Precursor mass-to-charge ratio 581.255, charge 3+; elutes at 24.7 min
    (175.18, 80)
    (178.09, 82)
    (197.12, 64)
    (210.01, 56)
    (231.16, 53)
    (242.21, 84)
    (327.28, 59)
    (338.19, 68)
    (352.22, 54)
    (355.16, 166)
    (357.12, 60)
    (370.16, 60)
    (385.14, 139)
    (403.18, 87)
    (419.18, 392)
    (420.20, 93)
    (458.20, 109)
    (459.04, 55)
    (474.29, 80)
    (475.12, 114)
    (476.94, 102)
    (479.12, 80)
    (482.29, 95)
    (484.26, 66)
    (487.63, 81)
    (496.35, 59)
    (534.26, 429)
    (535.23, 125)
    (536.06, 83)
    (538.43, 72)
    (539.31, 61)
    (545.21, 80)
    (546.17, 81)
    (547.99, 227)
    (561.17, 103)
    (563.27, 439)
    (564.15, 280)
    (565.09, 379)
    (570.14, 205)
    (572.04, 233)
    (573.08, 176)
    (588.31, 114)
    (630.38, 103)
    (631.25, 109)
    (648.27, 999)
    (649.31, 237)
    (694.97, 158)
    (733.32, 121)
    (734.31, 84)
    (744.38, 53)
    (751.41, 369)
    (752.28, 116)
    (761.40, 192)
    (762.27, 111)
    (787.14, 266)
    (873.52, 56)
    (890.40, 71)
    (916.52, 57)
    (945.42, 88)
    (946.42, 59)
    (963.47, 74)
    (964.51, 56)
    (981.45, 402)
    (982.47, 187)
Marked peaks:
  175.18 y1
  385.14 b3-H2O
  403.18 b3
  419.18 y3
  420.20 y3 M+1
  482.29 b8-H2O++
  496.35 y8++
  534.26 y4
  535.23 y4 M+1
  547.99 b9++
  588.31 b5
  630.38 y5-H2O
  631.25 y5-NH3
  648.27 y5
  649.31 y5 M+1
  733.32 b6-H2O
  744.38 y6-NH3
  751.41 b6
  752.28 b6 M+1
  761.40 y6
  762.27 y6 M+1
  890.40 y7
  963.47 b8-H2O
  964.51 b8-H2O M+1
  981.45 b8
  982.47 b8 M+1
Best hit: EIC[+57.0215]NAYTELNDPM[+15.9949]R, probability 0.99
Modified residues: carbamidomethylation on C3 and oxidation on M13 | Elemental formula: C71H112N20O27S2 | Intensity explained: 53% | Bond coverage: 9 of 13 | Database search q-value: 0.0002 | Protein match: Lysine--tRNA ligase (KARS1, Q15046) | Position in protein: 494-507 | Precursor neutral mass: 1740.743 Da | Order taken from the database: E1-C3, N4-A5, P12-M13

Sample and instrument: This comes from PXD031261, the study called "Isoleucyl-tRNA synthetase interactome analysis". Source species: Homo sapiens. Experimental condition: strain: HEK293T; material: cells (anti-Flag affinity purification eluate); treatment: bait: Flag-tagged IARS1 construct; extract: anti-Flag immunoprecipitation, in-gel trypsin digest. Peptides were generated by digestion with trypsin. The mass spectrometer was Orbitrap Fusion Lumos. Fragments were measured at unit resolution, so match them within 0.5 m/z.